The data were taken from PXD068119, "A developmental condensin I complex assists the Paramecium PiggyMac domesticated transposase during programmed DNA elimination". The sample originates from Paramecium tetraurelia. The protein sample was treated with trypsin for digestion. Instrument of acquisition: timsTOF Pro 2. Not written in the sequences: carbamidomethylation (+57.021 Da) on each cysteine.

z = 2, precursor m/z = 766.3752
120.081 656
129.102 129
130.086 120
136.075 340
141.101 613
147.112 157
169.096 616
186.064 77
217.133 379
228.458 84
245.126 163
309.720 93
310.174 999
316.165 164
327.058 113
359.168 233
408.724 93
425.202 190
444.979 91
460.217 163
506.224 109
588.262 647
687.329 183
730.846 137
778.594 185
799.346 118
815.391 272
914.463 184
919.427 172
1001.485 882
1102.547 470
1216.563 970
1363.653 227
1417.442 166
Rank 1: APFNTSVQVYDYK
Match probability: 99%
Elemental formula: C71H102N16O22
Error: +0.3 ppm
Share of listed intensity explained: 88%
Observed mass: 1530.736 Da
Order taken from the database: none
What each peak is:
147.112: y1+
310.174: y2+
425.202: y3+
588.262: y4+
687.329: y5+
815.391: y6+
914.463: y7+
1001.485: y8+
1102.547: y9+
1216.563: y10+
1363.653: y11+
730.846: y12++
169.096: b2+
316.165: b3+
129.102: y1-H2O+
130.086: y1-NH3+
141.101: a2+
217.133: int. PF-CO
245.126: int. PF
359.168: int. PFN
460.217: int. PFNT
506.224: int. QVYD
120.081: immonium F
136.075: immonium Y